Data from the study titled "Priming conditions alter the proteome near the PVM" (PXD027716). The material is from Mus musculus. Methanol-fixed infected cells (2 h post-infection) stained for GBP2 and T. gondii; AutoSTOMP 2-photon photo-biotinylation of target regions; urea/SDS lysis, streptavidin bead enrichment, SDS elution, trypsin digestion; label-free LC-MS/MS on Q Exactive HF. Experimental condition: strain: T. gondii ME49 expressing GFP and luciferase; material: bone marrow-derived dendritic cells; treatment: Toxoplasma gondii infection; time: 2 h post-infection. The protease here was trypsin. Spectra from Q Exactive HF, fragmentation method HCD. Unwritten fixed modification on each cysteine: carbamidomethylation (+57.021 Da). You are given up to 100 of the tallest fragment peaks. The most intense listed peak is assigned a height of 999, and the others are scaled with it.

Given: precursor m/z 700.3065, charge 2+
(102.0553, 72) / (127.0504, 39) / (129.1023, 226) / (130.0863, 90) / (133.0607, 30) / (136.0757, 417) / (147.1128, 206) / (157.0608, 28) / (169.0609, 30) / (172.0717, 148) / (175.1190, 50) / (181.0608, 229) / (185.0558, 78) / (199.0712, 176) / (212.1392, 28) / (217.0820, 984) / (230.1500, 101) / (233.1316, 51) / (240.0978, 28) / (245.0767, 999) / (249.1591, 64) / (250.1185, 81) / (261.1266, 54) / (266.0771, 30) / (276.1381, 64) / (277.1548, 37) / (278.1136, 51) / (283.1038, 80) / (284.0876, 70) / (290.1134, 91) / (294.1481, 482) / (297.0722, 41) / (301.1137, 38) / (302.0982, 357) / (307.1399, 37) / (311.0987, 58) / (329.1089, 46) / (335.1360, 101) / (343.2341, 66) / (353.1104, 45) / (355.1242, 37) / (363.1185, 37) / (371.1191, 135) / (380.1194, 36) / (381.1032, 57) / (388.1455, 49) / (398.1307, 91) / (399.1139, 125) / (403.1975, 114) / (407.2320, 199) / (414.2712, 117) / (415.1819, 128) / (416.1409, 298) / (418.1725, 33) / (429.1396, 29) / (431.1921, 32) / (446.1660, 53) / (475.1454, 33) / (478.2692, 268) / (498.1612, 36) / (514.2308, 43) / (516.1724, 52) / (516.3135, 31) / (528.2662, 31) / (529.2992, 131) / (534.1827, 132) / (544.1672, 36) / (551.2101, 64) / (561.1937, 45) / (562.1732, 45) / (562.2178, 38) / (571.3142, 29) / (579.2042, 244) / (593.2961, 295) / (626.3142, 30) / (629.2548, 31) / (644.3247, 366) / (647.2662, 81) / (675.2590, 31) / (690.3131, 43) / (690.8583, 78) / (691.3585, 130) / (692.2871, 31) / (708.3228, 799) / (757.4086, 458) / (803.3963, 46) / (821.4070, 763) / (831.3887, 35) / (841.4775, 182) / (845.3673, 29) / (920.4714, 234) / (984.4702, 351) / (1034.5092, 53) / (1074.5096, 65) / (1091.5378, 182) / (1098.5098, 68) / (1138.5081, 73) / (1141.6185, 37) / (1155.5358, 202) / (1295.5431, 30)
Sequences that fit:
  DEGNYLDDALM[Oxidation]K (prob. 99%)
Chemical formula: C58H90N14O24S | Cleavages seen: 10 of 11 | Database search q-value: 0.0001 | Observed mass: 1398.598 Da
Peak identities: y1 (147.1128), y2 (294.1481), y3 (407.2320), y4 (478.2692), y5 (593.2961), y6 (708.3228), y7 (821.4070), y8 (984.4702), y9 (1098.5098), y10 (1155.5358), b2 (245.0767), b3 (302.0982), b4 (416.1409), b5 (579.2042), b6 (692.2871), y1-H2O (129.1023), y1-NH3 (130.0863), y2-CH4SO (230.1500), y2-H2O (276.1381), y3-CH4SO (343.2341), y4-CH4SO (414.2712), y5-CH4SO (529.2992), y6-CH4SO (644.3247), y6-H2O (690.3131), y7-CH4SO (757.4086), y7-H2O (803.3963), y8-CH4SO (920.4714), y9-CH4SO (1034.5092), y10-CH4SO (1091.5378), y10-NH3 (1138.5081), b3-H2O (284.0876), b4-H2O (398.1307), b4-NH3 (399.1139), b5-H2O (561.1937), b5-NH3 (562.1732), b6-NH3 (675.2590), a2 (217.0820), a4 (388.1455), a5 (551.2101), internal-GN (172.0717), internal-LM[Oxidation]-CO (233.1316), internal-YL-CO (249.1591), internal-NY-CO (250.1185), internal-LM[Oxidation] (261.1266), internal-YL (277.1548), internal-NY (278.1136), internal-EGN-H2O (283.1038), internal-EGN (301.1137), internal-GNY (335.1360), internal-LDDA (415.1819), imm(E) (102.0553), imm(Y) (136.0757)